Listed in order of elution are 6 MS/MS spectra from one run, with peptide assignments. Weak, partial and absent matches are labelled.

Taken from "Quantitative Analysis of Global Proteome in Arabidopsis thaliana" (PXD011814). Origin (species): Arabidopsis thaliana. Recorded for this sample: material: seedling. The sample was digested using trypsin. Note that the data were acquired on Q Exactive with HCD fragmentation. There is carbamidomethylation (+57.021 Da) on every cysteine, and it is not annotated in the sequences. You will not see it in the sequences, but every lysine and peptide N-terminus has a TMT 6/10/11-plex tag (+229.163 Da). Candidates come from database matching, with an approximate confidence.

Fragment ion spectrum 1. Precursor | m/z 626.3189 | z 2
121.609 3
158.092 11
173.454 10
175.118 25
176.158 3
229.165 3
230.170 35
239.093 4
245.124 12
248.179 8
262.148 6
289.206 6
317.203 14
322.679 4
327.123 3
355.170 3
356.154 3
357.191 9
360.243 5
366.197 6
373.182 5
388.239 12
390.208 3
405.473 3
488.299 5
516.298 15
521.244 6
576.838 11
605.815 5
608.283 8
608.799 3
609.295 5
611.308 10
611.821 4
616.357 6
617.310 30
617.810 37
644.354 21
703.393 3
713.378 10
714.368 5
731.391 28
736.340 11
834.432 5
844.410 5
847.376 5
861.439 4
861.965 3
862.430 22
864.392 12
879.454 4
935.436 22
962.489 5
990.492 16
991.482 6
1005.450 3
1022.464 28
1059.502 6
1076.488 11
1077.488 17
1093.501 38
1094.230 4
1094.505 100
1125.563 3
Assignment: SAQQSMQSR
Reliability: 99%
Alternatives: none in contention
PTMs: only the fixed ones | Bonds covered: 8 of 8 | Cleavage: one end was not made by the enzyme
Annotation:
121.609 3 n/a
158.092 11 y1-NH3
173.454 10 n/a
175.118 25 y1
176.158 3 n/a
229.165 3 n/a
230.170 35 intact tag
239.093 4 n/a
245.124 12 y2-NH3
248.179 8 n/a
262.148 6 y2
289.206 6 a1
317.203 14 b1
322.679 4 n/a
327.123 3 n/a
355.170 3 n/a
356.154 3 n/a
357.191 9 n/a
360.243 5 a2
366.197 6 n/a
373.182 5 y3-NH3
388.239 12 b2
390.208 3 y3
405.473 3 n/a
488.299 5 a3
516.298 15 b3
521.244 6 y4
576.838 11 n/a
605.815 5 n/a
608.283 8 y5
608.799 3 n/a
609.295 5 n/a
611.308 10 n/a
611.821 4 n/a
616.357 6 a4
617.310 30 p-H2O++
617.810 37 p-NH3++
644.354 21 b4
703.393 3 a5
713.378 10 b5-H2O
714.368 5 b5-NH3
731.391 28 b5
736.340 11 y6
834.432 5 a6
844.410 5 b6-H2O
847.376 5 y7-NH3
861.439 4 n/a
861.965 3 n/a
862.430 22 b6
864.392 12 y7
879.454 4 n/a
935.436 22 y8
962.489 5 a7
990.492 16 b7
991.482 6 n/a
1005.450 3 n/a
1022.464 28 n/a
1059.502 6 b8-H2O
1076.488 11 n/a
1077.488 17 n/a
1093.501 38 n/a
1094.230 4 n/a
1094.505 100 n/a
1125.563 3 n/a

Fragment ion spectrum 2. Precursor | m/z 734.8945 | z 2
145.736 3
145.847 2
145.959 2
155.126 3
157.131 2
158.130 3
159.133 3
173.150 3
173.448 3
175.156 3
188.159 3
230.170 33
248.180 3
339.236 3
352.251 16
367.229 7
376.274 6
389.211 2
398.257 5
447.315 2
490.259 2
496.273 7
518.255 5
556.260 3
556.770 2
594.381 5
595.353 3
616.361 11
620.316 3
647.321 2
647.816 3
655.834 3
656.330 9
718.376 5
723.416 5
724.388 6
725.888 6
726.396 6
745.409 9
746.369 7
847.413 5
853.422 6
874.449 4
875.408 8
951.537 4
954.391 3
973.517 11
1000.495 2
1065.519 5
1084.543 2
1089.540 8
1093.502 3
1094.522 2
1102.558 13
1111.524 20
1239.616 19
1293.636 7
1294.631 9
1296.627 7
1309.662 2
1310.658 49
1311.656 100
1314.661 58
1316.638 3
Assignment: HEVEEFAK plus a sodium ion in place of a proton (+21.982 Da), site not determined
Reliability: 90%
Alternatives: none in contention
Annotation:
145.736 3 n/a
145.847 2 n/a
145.959 2 n/a
155.126 3 n/a
157.131 2 n/a
158.130 3 n/a
159.133 3 n/a
173.150 3 n/a
173.448 3 n/a
175.156 3 n/a
188.159 3 n/a
230.170 33 intact tag
248.180 3 n/a
339.236 3 a1
352.251 16 n/a
367.229 7 b1
376.274 6 y1
389.211 2 n/a
398.257 5 n/a
447.315 2 y2
490.259 2 n/a
496.273 7 b2
518.255 5 n/a
556.260 3 n/a
556.770 2 n/a
594.381 5 y3
595.353 3 n/a
616.361 11 n/a
620.316 3 n/a
647.321 2 n/a
647.816 3 n/a
655.834 3 n/a
656.330 9 n/a
718.376 5 n/a
723.416 5 n/a
724.388 6 b4
725.888 6 p-H2O++
726.396 6 p-H2O++ isotope
745.409 9 y4
746.369 7 n/a
847.413 5 a5
853.422 6 n/a
874.449 4 y5
875.408 8 b5
951.537 4 n/a
954.391 3 n/a
973.517 11 y6
1000.495 2 n/a
1065.519 5 a7
1084.543 2 y7-H2O
1089.540 8 n/a
1093.502 3 b7
1094.522 2 n/a
1102.558 13 y7
1111.524 20 n/a
1239.616 19 n/a
1293.636 7 n/a
1294.631 9 n/a
1296.627 7 n/a
1309.662 2 n/a
1310.658 49 n/a
1311.656 100 n/a
1314.661 58 n/a
1316.638 3 n/a

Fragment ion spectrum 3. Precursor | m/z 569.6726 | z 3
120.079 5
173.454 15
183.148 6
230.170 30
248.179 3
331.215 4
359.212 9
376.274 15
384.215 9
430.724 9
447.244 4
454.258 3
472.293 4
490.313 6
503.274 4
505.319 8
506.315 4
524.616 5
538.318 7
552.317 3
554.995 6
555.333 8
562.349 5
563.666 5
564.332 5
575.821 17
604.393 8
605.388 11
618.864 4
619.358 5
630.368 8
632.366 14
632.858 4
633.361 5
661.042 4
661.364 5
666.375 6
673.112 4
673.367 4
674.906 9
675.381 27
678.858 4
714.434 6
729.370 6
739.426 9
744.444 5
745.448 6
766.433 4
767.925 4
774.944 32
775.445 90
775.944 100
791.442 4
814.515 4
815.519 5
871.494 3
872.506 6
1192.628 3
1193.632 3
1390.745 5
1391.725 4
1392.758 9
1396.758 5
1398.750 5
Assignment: no confident match

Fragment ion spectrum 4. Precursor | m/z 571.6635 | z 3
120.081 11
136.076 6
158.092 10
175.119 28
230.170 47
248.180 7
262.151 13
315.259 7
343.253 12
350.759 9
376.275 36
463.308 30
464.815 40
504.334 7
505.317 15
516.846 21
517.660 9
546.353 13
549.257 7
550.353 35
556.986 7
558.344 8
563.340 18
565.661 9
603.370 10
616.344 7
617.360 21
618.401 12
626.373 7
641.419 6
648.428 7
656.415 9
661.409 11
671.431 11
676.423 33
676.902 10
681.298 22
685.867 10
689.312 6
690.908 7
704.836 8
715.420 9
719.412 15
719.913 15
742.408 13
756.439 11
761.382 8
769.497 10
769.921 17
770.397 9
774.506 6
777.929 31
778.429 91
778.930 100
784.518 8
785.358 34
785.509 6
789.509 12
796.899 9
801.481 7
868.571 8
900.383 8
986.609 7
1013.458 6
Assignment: LKIDSW[Dioxidation]FGTR
Reliability: 90%
Alternatives: none in contention
PTMs: dioxidation on W6 | Bonds covered: 7 of 9
Annotation:
120.081 11 F immonium
136.076 6 n/a
158.092 10 y1-NH3
175.119 28 y1
230.170 47 intact tag
248.180 7 n/a
262.151 13 n/a
315.259 7 a1
343.253 12 b1
350.759 9 b2++
376.275 36 n/a
463.308 30 n/a
464.815 40 b4++
504.334 7 n/a
505.317 15 n/a
516.846 21 n/a
517.660 9 n/a
546.353 13 n/a
549.257 7 n/a
550.353 35 n/a
556.986 7 n/a
558.344 8 n/a
563.340 18 n/a
565.661 9 p-H2O+++
603.370 10 n/a
616.344 7 n/a
617.360 21 b6++
618.401 12 n/a
626.373 7 n/a
641.419 6 n/a
648.428 7 n/a
656.415 9 n/a
661.409 11 n/a
671.431 11 n/a
676.423 33 n/a
676.902 10 n/a
681.298 22 y5-NH3
685.867 10 y9++
689.312 6 n/a
690.908 7 n/a
704.836 8 n/a
715.420 9 n/a
719.412 15 b8++
719.913 15 b8++ isotope
742.408 13 n/a
756.439 11 n/a
761.382 8 n/a
769.497 10 n/a
769.921 17 n/a
770.397 9 n/a
774.506 6 n/a
777.929 31 n/a
778.429 91 n/a
778.930 100 n/a
784.518 8 n/a
785.358 34 y6
785.509 6 n/a
789.509 12 n/a
796.899 9 n/a
801.481 7 n/a
868.571 8 n/a
900.383 8 y7
986.609 7 n/a
1013.458 6 y8

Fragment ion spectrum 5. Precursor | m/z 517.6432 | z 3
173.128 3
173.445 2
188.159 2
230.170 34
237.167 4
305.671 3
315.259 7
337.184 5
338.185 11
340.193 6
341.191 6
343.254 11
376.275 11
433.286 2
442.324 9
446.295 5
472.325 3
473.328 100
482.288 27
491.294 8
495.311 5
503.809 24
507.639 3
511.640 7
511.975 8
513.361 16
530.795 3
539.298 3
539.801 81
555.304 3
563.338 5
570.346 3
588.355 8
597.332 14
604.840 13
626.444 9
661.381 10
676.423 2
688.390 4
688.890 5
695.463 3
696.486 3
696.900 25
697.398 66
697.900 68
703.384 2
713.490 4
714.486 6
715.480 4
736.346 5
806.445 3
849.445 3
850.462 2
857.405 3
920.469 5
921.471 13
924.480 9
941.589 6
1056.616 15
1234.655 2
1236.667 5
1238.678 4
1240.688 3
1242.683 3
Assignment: IVAISLDDPK plus a sodium ion in place of a proton (+21.982 Da), site not determined
Reliability: 90%
Alternatives: none in contention
Annotation:
173.128 3 n/a
173.445 2 n/a
188.159 2 n/a
230.170 34 intact tag
237.167 4 y2++
305.671 3 n/a
315.259 7 a1
337.184 5 n/a
338.185 11 n/a
340.193 6 n/a
341.191 6 n/a
343.254 11 b1
376.275 11 y1
433.286 2 n/a
442.324 9 b2
446.295 5 n/a
472.325 3 n/a
473.328 100 y2
482.288 27 n/a
491.294 8 n/a
495.311 5 n/a
503.809 24 n/a
507.639 3 n/a
511.640 7 p-H2O+++
511.975 8 p-H2O+++ isotope
513.361 16 b3
530.795 3 n/a
539.298 3 n/a
539.801 81 n/a
555.304 3 y8++
563.338 5 n/a
570.346 3 y3-H2O
588.355 8 y3
597.332 14 n/a
604.840 13 y9++
626.444 9 b4
661.381 10 n/a
676.423 2 n/a
688.390 4 n/a
688.890 5 n/a
695.463 3 b5-H2O
696.486 3 n/a
696.900 25 n/a
697.398 66 n/a
697.900 68 n/a
703.384 2 n/a
713.490 4 n/a
714.486 6 n/a
715.480 4 n/a
736.346 5 n/a
806.445 3 n/a
849.445 3 n/a
850.462 2 n/a
857.405 3 n/a
920.469 5 n/a
921.471 13 n/a
924.480 9 n/a
941.589 6 n/a
1056.616 15 n/a
1234.655 2 n/a
1236.667 5 n/a
1238.678 4 n/a
1240.688 3 n/a
1242.683 3 n/a

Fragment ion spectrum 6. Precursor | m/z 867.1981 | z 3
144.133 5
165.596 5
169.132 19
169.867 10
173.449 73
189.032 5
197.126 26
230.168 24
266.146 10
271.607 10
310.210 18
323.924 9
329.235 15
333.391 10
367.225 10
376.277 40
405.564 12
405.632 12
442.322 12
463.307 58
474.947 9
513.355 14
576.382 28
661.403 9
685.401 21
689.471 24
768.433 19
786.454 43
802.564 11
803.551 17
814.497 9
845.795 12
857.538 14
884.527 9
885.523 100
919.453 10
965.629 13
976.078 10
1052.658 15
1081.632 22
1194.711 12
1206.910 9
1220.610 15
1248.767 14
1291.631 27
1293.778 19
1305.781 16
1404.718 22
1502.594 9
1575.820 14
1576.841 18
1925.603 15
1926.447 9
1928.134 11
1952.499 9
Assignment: ALGVDTVPVLVGPVSYLLLSK isolated at M+1
Reliability: 98%
Alternatives: none in contention
PTMs: only the fixed ones | Bonds covered: 14 of 20
Annotation:
144.133 5 n/a
165.596 5 n/a
169.132 19 internal VP-CO
169.867 10 n/a
173.449 73 n/a
189.032 5 n/a
197.126 26 internal VP
230.168 24 intact tag
266.146 10 n/a
271.607 10 n/a
310.210 18 internal PVL
323.924 9 n/a
329.235 15 n/a
333.391 10 n/a
367.225 10 n/a
376.277 40 y1
405.564 12 n/a
405.632 12 n/a
442.322 12 n/a
463.307 58 y2
474.947 9 n/a
513.355 14 n/a
576.382 28 y3
661.403 9 n/a
685.401 21 b5
689.471 24 y4
768.433 19 b6-H2O
786.454 43 b6
802.564 11 y5
803.551 17 n/a
814.497 9 n/a
845.795 12 n/a
857.538 14 y14++
884.527 9 n/a
885.523 100 b7
919.453 10 n/a
965.629 13 y6
976.078 10 n/a
1052.658 15 y7
1081.632 22 b9
1194.711 12 b10
1206.910 9 n/a
1220.610 15 n/a
1248.767 14 y9
1291.631 27 n/a
1293.778 19 b11
1305.781 16 y10
1404.718 22 n/a
1502.594 9 n/a
1575.820 14 n/a
1576.841 18 n/a
1925.603 15 n/a
1926.447 9 n/a
1928.134 11 n/a
1952.499 9 n/a